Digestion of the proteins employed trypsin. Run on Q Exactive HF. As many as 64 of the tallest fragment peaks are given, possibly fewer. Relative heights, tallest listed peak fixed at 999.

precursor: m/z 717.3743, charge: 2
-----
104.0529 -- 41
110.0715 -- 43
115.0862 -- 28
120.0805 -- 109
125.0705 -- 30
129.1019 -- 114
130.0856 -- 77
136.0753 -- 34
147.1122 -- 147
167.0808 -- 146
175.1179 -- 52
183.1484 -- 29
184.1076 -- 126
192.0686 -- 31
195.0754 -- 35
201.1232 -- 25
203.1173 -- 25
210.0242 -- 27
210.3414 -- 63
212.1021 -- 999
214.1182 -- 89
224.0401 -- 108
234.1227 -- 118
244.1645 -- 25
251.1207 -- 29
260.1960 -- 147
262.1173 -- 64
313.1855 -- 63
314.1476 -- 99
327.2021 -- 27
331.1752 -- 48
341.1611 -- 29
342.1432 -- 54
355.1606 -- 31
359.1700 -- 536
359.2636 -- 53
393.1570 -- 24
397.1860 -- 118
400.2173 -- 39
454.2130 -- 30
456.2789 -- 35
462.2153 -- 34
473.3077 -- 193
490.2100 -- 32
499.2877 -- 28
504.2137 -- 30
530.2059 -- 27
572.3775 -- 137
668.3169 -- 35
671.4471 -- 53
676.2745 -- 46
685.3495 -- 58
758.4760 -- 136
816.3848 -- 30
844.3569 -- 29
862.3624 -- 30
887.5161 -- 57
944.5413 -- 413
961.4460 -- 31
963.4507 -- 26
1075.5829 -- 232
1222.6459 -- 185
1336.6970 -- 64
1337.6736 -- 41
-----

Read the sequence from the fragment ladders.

The precursor at m/z 717.3743, charge 2+, has a neutral mass of 1432.734 Da.

Reading the y ions from the C-terminus, with water plus a proton (19.018) as the start:
y1 147.1122: +128.0944 = K
y2 260.1960: +113.0838 = L/I
y3 359.2636: +99.0676 = V
y4 473.3077: +114.0441 = N
y5 572.3775: +99.0698 = V
y6 671.4471: +99.0696 = V
y7 758.4760: +87.0289 = S
y8 887.5161: +129.0401 = E
y9 944.5413: +57.0252 = G
y10 1075.5829: +131.0416 = M
y11 1222.6459: +147.0630 = F
y12 1336.6970: +114.0511 = N
Remainder from the last y ion to MH+: 97.04 = P

b fragments, read from the N-terminus, starting with one proton (1.007):
b2 212.1021: +211.0948 = a mass that would fit N + P
b3 359.1700: +147.0679 = F
b4 490.2100: +131.0400 = M
b ion 676.2745: +186.0645 = a mass that would fit W, or A + D, or E + G
b ion 961.4460: +285.1715 = residues not identified by this step

So the match is PNFMGESVVNVLK, and its mass works out to 1432.738 Da. Caveat: nothing in these steps tells L from I.

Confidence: near certain
Assigned peaks: 104.0529 [immonium M], 120.0805 [immonium F], 129.1019 [y1-H2O], 130.0856 [y1-NH3], 147.1122 [y1], 184.1076 [a2], 195.0754 [b2-NH3], 212.1021 [b2], 214.1182 [internal-VN], 234.1227 [internal-NF-CO], 260.1960 [y2], 262.1173 [internal-NF], 313.1855 [internal-VVN], 327.2021 [internal-NVL], 331.1752 [a3], 341.1611 [b3-H2O], 342.1432 [b3-NH3], 359.1700 [b3], 359.2636 [y3], 393.1570 [internal-NFM], 400.2173 [internal-SVVN], 456.2789 [y4-NH3], 462.2153 [a4], 473.3077 [y4], 490.2100 [b4], 530.2059 [b5-NH3], 572.3775 [y5], 671.4471 [y6], 676.2745 [b6], 758.4760 [y7], 844.3569 [b8-H2O], 887.5161 [y8], 944.5413 [y9], 961.4460 [b9], 1075.5829 [y10], 1222.6459 [y11], 1336.6970 [y12]